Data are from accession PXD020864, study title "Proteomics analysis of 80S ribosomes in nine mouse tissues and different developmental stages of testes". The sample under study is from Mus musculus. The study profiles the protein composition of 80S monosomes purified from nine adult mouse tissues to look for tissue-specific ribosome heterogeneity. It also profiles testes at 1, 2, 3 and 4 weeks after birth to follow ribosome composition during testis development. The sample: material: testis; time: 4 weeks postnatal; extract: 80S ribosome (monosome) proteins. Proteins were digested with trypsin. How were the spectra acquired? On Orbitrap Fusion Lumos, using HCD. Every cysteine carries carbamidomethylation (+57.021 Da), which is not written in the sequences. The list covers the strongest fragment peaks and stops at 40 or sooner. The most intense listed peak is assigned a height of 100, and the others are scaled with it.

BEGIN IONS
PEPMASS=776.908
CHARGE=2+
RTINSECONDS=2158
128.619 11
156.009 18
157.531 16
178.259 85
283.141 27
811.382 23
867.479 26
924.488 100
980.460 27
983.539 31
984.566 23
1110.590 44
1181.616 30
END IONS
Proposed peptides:
#1 AGATAASVGPEAPGQLR, highly likely, 90%
PTMs: none
Chemical formula: C65H109N21O23
Share of listed intensity explained: 49%
Bonds covered: 4 of 16
Protein's organism: Mus musculus
Observed mass: 1551.801 Da
Residues the ladder does not order: A1-A5, S7-V8, P10-R17
Fragment annotation:
283.141 b4-H2O
867.479 y8
924.488 y9
1110.590 y11
1181.616 y12